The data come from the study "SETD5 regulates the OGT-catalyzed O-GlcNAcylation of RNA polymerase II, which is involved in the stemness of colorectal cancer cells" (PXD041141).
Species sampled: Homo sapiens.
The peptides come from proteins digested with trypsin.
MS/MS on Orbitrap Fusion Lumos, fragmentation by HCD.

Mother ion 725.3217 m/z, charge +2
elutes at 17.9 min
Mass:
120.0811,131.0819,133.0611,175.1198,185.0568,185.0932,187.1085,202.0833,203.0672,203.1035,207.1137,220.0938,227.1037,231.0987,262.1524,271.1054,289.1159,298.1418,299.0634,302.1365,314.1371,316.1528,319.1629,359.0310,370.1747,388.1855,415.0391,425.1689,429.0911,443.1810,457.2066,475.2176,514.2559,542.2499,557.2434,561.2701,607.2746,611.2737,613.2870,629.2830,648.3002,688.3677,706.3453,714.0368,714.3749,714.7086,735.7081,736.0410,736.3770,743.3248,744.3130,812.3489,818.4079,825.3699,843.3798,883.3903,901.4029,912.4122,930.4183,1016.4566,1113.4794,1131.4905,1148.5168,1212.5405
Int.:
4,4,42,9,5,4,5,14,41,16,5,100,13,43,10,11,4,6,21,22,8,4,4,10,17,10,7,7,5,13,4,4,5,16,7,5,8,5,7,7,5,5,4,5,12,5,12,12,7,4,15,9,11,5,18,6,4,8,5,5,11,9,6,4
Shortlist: {"TEAPESEVSNSVSN": 0.99}
Molecular formula: C57H92N16O28; Monoisotopic mass: 1448.6267 Da; Precursor mass error: +1.5 ppm; Bonds covered: 8 of 13; Species: Homo sapiens; Observed mass: 1448.629 Da
Peak assignments:
133.0611 → y1
187.1085 → int VS
202.0833 → y2-H2O
203.0672 → y2-NH3
203.1035 → a2
220.0938 → y2
227.1037 → int PE
231.0987 → b2
271.1054 → int SNS-H2O
289.1159 → int SNS
298.1418 → int EAP
302.1365 → b3
314.1371 → int PES
316.1528 → int SEV
319.1629 → y3
388.1855 → y4-H2O
443.1810 → int PESE
542.2499 → int PESEV
607.2746 → y6
629.2830 → int PESEVS
706.3453 → y7
744.3130 → b7
825.3699 → b8-H2O
843.3798 → b8
912.4122 → b9-H2O
930.4183 → b9
1113.4794 → b11-H2O
1131.4905 → b11
1148.5168 → y11
1212.5405 → b12-H2O